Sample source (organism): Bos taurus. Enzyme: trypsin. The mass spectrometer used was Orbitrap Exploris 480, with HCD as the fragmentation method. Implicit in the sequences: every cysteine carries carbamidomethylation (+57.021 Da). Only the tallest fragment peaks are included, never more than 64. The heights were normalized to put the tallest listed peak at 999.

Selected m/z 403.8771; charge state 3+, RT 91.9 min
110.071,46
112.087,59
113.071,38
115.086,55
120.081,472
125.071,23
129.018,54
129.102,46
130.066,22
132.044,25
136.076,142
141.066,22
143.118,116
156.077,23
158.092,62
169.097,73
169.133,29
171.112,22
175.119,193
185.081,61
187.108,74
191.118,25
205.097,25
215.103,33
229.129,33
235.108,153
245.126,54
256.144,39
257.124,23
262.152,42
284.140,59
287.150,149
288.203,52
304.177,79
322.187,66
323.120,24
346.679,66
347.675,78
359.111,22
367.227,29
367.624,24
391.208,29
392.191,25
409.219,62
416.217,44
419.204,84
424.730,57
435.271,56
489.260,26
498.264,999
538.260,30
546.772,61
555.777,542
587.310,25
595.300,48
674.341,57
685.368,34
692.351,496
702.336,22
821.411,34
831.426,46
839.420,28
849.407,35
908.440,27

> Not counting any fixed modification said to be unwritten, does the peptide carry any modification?
No, there is none to report.

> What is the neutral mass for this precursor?
(m/z − 1.00728) × 3 = 1208.609 Da.

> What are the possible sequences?
VDFRPWFSR (confidence 0.99)

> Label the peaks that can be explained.
y1	175.119
y2	262.152
y3	409.219
y4	595.300
y5	692.351
y5^2	346.679
y6^2	424.730
y7^2	498.264
y8^2	555.777
b2	215.103
y1-NH3	158.092
y2-NH3	245.126
y3-H2O	391.208
y3-NH3	392.191
y5-H2O	674.341
y6-NH3	831.426
y6-NH3^2	416.217
y7-H2O^2	489.260
y8-H2O^2	546.772
a2	187.108
internal FS	235.108
internal PW-CO	256.144
internal PW	284.140
internal FR	304.177
internal DFR	419.204
internal FRPW	587.310
imm. R-NH3	112.087
imm. F	120.081

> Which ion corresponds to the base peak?
m/z 498.264 is labelled y7^2, which refers to the last 7 residues (FRPWFSR), charge 2+.

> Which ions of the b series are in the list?
b2.

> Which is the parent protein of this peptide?
VPS10 domain-containing receptor SorCS2 (SORCS2, A0A3Q1MCZ0), residues 637 to 645.